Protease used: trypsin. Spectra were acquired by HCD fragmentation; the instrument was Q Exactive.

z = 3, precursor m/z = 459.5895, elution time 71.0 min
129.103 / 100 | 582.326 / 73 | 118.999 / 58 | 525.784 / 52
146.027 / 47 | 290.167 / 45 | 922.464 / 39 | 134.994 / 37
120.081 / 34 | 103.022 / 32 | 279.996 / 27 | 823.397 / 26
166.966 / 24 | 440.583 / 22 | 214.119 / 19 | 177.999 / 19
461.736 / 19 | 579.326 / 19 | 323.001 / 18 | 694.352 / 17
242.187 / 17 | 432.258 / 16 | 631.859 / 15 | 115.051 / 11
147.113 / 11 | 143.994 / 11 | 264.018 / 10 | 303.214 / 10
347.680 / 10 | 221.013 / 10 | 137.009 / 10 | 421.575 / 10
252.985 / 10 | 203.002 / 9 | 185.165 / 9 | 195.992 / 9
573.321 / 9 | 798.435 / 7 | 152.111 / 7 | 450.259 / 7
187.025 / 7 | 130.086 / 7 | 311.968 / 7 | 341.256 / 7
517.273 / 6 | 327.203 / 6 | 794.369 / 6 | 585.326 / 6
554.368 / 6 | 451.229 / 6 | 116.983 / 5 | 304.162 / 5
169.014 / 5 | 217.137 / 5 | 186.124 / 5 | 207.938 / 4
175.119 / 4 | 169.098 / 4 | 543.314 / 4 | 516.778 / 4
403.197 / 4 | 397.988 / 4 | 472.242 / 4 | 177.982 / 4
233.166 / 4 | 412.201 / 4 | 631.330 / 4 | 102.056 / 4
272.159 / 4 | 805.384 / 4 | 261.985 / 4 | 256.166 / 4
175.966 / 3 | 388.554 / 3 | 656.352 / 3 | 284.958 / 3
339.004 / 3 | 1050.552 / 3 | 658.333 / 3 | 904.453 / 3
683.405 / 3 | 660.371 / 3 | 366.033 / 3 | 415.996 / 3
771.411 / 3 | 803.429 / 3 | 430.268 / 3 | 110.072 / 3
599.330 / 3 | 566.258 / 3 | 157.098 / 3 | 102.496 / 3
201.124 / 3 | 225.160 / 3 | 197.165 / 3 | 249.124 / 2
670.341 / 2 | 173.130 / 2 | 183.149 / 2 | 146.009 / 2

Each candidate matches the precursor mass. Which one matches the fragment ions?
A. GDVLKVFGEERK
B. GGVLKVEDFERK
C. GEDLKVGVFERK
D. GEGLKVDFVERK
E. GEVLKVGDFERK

Answer: B
Per candidate, the matched b and y ions number 5 for A, 23 for B, 8 for C, 5 for D and 11 for E.

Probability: 99%
Assignments:
147.11 → y1
303.21 → y2
152.11 → y2++
432.26 → y3
579.33 → y4
290.17 → y4++
694.35 → y5
347.68 → y5++
823.40 → y6
412.20 → y6++
922.46 → y7
461.74 → y7++
1050.55 → y8
525.78 → y8++
582.33 → y9++
388.55 → y9+++
631.86 → y10++
421.58 → y10+++
660.37 → y11++
440.58 → y11+++
115.05 → b2
214.12 → b3
327.20 → b4
554.37 → b6
683.41 → b7
798.44 → b8
129.10 → y1-H2O
130.09 → y1-NH3
805.38 → y6-H2O
403.20 → y6-H2O++
904.45 → y7-H2O
516.78 → y8-H2O++
517.27 → y8-NH3++
573.32 → y9-H2O++
186.12 → a3
157.10 → int(GV)
242.19 → int(LK)
341.26 → int(VLK)
472.24 → int(KVED)
102.06 → E immonium
120.08 → F immonium